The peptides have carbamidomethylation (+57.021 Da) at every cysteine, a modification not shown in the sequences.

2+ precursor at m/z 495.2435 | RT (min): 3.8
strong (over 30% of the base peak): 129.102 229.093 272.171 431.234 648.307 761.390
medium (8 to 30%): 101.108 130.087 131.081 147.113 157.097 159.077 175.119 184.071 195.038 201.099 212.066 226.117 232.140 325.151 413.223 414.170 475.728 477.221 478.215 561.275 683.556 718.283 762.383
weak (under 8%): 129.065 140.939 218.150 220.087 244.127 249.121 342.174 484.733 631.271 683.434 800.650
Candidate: NNISSQNGR (confidence 99%)
Calculated mass: 988.4686 Da | Mass error: +3.9 ppm | Observed mass: 988.472 Da | Order not shown by the fragments: S5-N7
Fragment assignments: 175.119 y1; 201.099 a2; 212.066 b2-17; 229.093 b2; 232.140 y2; 325.151 b3-17; 342.174 b3; 561.275 y5; 648.307 y6; 761.390 y7

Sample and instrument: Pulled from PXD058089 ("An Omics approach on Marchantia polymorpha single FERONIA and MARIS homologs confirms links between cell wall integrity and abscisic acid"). Sample species: Marchantia polymorpha. The sample: run type: fraction series; material: thallus with rhizoids; pooled conditions: Tak-1, Tak-2, Mpfer-1, Mpmri-1; extract: strong cation exchange fractionation; fraction: SCX fraction 5. Digestion of the proteins employed trypsin. Peptides were fragmented with HCD and the spectra were recorded on Q Exactive Plus.